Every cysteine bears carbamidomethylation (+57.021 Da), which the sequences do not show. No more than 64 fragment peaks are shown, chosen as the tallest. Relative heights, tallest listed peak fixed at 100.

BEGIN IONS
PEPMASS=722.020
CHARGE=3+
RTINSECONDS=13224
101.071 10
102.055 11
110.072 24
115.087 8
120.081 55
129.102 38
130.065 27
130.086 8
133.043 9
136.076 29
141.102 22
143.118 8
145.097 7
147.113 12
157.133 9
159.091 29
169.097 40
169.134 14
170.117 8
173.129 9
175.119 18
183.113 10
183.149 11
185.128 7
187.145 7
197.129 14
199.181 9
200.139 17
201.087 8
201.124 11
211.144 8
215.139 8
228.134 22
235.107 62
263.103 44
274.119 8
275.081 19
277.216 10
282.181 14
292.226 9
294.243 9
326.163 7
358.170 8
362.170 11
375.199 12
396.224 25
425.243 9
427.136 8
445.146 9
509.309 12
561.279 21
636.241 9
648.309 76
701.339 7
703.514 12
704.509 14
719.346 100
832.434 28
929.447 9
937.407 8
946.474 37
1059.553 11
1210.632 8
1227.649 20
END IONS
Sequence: DFVNCSTLPALNLASWREA, very strong
Modified residues: only the fixed ones
Formula: C95H146N26O30S
Monoisotopic mass: 2163.0419 Da
Protein: Myeloperoxidase (MPO, P05164)
Taxon: Homo sapiens
Precursor neutral mass: 2163.038 Da
Order taken from the database: D1-F2, N4-C5, S6-L8, P9-A10, R17-A19
Fragment assignments: 375.20 y3 | 561.28 y4 | 648.31 y5 | 719.35 y6 | 832.43 y7 | 946.47 y8 | 1059.55 y9 | 1227.65 y11 | 263.10 b2 | 362.17 b3 | 636.24 b5 | 937.41 b8 | 201.09 y2-H2O | 358.17 y3-NH3 | 701.34 y6-H2O | 929.45 y8-NH3 | 1210.63 y11-NH3 | 235.11 a2 | 141.10 PA-CO internal | 157.13 AL-CO internal | 169.10 PA internal | 183.15 LP-CO internal | 185.13 AL internal | 187.15 TL-CO internal | 197.13 TL-H2O internal | 200.14 LN-CO internal | 211.14 LP internal | 215.14 TL internal | 228.13 LN internal | 274.12 SW internal | 275.08 NC internal | 282.18 LPA internal | 396.22 PALN internal | 509.31 PALNL internal | 102.06 immonium E | 120.08 immonium F | 133.04 immonium C(cam) | 159.09 immonium W

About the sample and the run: Sample from Homo sapiens. Experimental condition: material: peripheral blood mononuclear cells; treatment: inflammatory stimulation; extract: nuclear proteins; method: Q Exactive LC-MS/MS. The fragments were produced by HCD.